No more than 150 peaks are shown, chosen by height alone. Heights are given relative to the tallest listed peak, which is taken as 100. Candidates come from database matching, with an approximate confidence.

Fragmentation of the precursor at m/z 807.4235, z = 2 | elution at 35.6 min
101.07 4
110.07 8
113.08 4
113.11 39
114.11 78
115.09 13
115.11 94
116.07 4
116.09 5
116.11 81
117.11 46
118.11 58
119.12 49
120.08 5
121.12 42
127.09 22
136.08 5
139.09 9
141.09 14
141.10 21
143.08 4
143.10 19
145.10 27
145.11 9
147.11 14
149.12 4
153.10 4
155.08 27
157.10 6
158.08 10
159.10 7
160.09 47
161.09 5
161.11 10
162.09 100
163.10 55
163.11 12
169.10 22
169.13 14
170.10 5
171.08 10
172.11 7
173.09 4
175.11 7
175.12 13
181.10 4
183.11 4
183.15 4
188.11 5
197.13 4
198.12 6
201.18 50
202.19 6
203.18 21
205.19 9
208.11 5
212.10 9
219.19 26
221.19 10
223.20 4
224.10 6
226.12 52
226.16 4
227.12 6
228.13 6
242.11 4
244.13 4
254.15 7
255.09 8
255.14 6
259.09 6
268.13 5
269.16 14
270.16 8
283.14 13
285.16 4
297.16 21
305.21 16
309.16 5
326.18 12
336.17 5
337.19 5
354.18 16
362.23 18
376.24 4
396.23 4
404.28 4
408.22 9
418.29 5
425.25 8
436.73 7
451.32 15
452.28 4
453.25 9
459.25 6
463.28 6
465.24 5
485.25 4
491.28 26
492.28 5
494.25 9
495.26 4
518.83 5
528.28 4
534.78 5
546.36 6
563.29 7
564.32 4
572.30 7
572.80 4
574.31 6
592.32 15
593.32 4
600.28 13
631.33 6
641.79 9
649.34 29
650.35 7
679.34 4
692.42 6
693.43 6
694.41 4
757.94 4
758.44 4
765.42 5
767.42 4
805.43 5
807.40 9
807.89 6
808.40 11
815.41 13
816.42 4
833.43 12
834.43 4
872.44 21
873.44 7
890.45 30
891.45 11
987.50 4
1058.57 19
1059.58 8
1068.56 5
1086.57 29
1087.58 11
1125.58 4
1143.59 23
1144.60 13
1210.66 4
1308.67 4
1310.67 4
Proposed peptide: [iTRAQ8plex]-GETGPSGPVGPAGAVG [secure, 99%]
Molecular formula: C62[13C]7H112N19[15N]O24; Theoretical neutral mass: 1612.8364 Da; Precursor mass error: -2.4 ppm; Explained intensity: 49%; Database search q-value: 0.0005; Source protein: Collagen alpha-2(I) chain (COL1A2, P08123); Precursor neutral mass: 1612.832 Da; Specificity: one end was not made by the enzyme; Order not fixed by the main ion series: P5-S6, P11-A14, V15-G16
Peak assignments: 175.11: y(2) | 528.28: y(7) | 362.23: b(1) | 491.28: b(2) | 592.32: b(3) | 649.34: b(4) | 833.43: b(6) | 890.45: b(7) | 987.50: b(8) | 1086.57: b(9) | 1143.59: b(10) | 157.10: y(2)-18 | 228.13: y(3)-18 | 285.16: y(4)-18 | 574.31: b(3)-18 | 631.33: b(4)-18 | 815.41: b(6)-18 | 872.44: b(7)-18 | 1068.56: b(9)-18 | 1125.58: b(10)-18 | 463.28: a(2) | 805.43: a(6) | 1058.57: a(9) | 224.10: int(GPS-18) | 226.12: int(GPA) | 242.11: int(GPS) | 254.15: int(GPV) | 283.14: int(GPAG) | 297.16: int(PAGA) | 305.21: whole tag | 113.11: reporter | 114.11: reporter | 115.11: reporter | 116.11: reporter | 117.11: reporter | 118.11: reporter | 119.12: reporter | 121.12: reporter | 227.12: int(GPA) isotope | 492.28: b(2) isotope | 593.32: b(3) isotope | 650.35: b(4) isotope | 816.42: b(6)-18 isotope | 834.43: b(6) isotope | 873.44: b(7)-18 isotope | 891.45: b(7) isotope | 1059.58: a(9) isotope | 1087.58: b(9) isotope | 1144.60: b(10) isotope

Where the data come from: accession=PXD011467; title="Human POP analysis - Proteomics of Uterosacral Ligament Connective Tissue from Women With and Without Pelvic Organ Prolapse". Source organism: Homo sapiens. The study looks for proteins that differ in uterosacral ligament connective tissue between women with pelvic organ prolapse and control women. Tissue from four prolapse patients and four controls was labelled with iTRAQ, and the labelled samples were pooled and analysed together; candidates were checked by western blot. The sample: material: uterosacral ligament connective tissue. Digestion: trypsin. The instrument in this experiment was Q Exactive.